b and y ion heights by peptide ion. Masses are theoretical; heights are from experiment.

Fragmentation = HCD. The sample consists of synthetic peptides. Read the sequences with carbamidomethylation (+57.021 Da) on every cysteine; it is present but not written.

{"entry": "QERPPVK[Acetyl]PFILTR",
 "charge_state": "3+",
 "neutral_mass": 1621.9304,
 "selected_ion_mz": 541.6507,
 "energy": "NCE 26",
 "peaks": [[175.119, 1, "y1+"], [258.108, 1, "b2+"], [276.167, 1, "y2+"], [304.661, 1, "b5++"], [354.195, 1, "b6++"], [373.732, 30, "y6++"], [389.251, 7, "y3+"], [414.210, 2, "b3+"], [439.248, 23, "b7++"], [458.784, 8, "y7++"], [487.775, 1, "b8++"], [502.335, 11, "y4+"], [561.309, 2, "b9++"], [605.371, 3, "y10++"], [649.403, 8, "y5+"], [683.422, 8, "y11++"], [707.383, 44, "b6+"], [746.456, 100, "y6+"], [747.943, 6, "y12++"], [877.489, 13, "b7+"], [916.561, 5, "y7+"]]}

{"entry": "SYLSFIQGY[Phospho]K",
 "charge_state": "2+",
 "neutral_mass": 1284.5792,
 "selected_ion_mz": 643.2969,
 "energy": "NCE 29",
 "peaks": [[147.113, 4, "y1+"], [251.103, 61, "b2+"], [364.187, 14, "b3+"], [390.142, 4, "y2+"], [418.191, 3, "y6++"], [447.164, 28, "y3+"], [451.219, 5, "b4+"], [518.249, 8, "y8++"], [575.223, 14, "y4+"], [598.287, 1, "b5+"], [688.307, 30, "y5+"], [835.375, 35, "y6+"], [922.407, 100, "y7+"], [1035.491, 56, "y8+"]]}

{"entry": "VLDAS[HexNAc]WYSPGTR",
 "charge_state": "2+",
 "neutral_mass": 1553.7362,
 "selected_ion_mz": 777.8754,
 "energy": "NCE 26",
 "peaks": [[175.119, 5, "y1+"], [213.160, 48, "b2+"], [328.187, 44, "b3+"], [333.188, 2, "y3+"], [399.224, 28, "b4+"], [430.241, 76, "y4+"], [433.711, 2, "y7++"], [517.273, 84, "y5+"], [680.336, 100, "y6+"], [866.416, 64, "y7+"], [1156.527, 10, "y8+"], [1227.564, 4, "y9+"], [1342.591, 8, "y10+"]]}

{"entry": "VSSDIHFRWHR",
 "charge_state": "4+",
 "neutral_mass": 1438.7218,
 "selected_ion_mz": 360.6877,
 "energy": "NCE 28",
 "peaks": [[175.119, 31, "y1+"], [187.108, 4, "b2+"], [312.178, 2, "y2+"], [313.500, 11, "y6+++"], [327.683, 4, "y4++"], [351.195, 13, "y7+++"], [389.537, 7, "y8+++"], [401.217, 30, "y5++"], [418.548, 20, "y9+++"], [447.558, 16, "y10+++"], [469.746, 66, "y6++"], [498.257, 5, "y3+"], [526.288, 65, "y7++"], [583.802, 100, "y8++"], [627.318, 66, "y9++"], [633.312, 2, "b10++"]]}

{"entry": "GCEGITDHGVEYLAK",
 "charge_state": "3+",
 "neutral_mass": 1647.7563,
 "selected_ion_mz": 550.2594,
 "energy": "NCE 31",
 "peaks": [[147.113, 16, "y1+"], [218.059, 39, "b2+"], [218.150, 21, "y2+"], [331.234, 6, "y3+"], [347.102, 5, "b3+"], [458.748, 18, "y8++"], [494.297, 8, "y4+"], [516.261, 9, "y9++"], [566.785, 39, "y10++"], [623.340, 18, "y5+"], [651.838, 82, "y12++"], [716.359, 100, "y13++"], [722.408, 4, "y6+"], [779.430, 21, "y7+"], [916.489, 11, "y8+"], [1031.516, 7, "y9+"], [1132.563, 9, "y10+"]]}

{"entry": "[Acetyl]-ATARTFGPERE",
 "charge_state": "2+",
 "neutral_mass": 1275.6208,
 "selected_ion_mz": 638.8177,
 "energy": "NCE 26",
 "peaks": [[148.060, 8, "y1+"], [215.103, 18, "b2+"], [286.140, 8, "b3+"], [304.162, 72, "y2+"], [442.241, 25, "b4+"], [496.251, 6, "y8++"], [530.257, 21, "y4+"], [531.770, 8, "y9++"], [543.289, 14, "b5+"], [565.291, 100, "b10++"], [587.278, 39, "y5+"], [690.357, 26, "b6+"], [734.347, 21, "y6+"], [747.378, 29, "b7+"], [835.394, 33, "y7+"], [973.474, 41, "b9+"]]}

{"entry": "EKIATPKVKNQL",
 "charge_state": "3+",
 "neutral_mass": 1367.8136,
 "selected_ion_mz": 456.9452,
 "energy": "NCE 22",
 "peaks": [[413.761, 16, "y7++"], [442.266, 11, "b4+"], [464.285, 11, "y8++"], [499.803, 21, "y9++"], [556.345, 100, "y10++"], [601.367, 11, "y5+"], [619.367, 5, "b11++"], [620.393, 5, "y11++"]]}

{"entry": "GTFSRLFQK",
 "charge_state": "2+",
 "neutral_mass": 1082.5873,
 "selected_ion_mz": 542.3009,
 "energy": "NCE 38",
 "peaks": [[147.113, 65, "y1+"], [159.076, 37, "b2+"], [275.143, 4, "b5++"], [275.171, 17, "y2+"], [306.145, 2, "b3+"], [389.732, 3, "y6++"], [393.177, 4, "b4+"], [405.219, 5, "b7++"], [422.240, 15, "y3+"], [463.266, 21, "y7++"], [513.790, 15, "y8++"], [535.324, 6, "y4+"], [549.278, 90, "b5+"], [662.362, 58, "b6+"], [691.425, 13, "y5+"], [778.457, 83, "y6+"], [809.430, 100, "b7+"], [925.525, 94, "y7+"], [937.489, 55, "b8+"]]}

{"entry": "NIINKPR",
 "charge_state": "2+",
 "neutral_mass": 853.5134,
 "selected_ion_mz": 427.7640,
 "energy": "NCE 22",
 "peaks": [[175.119, 1, "y1+"], [228.134, 40, "b2+"], [257.658, 2, "y4++"], [272.172, 7, "y2+"], [314.200, 24, "y5++"], [341.218, 9, "b3+"], [370.742, 10, "y6++"], [400.267, 6, "y3+"], [455.261, 1, "b4+"], [514.310, 40, "y4+"], [627.394, 100, "y5+"]]}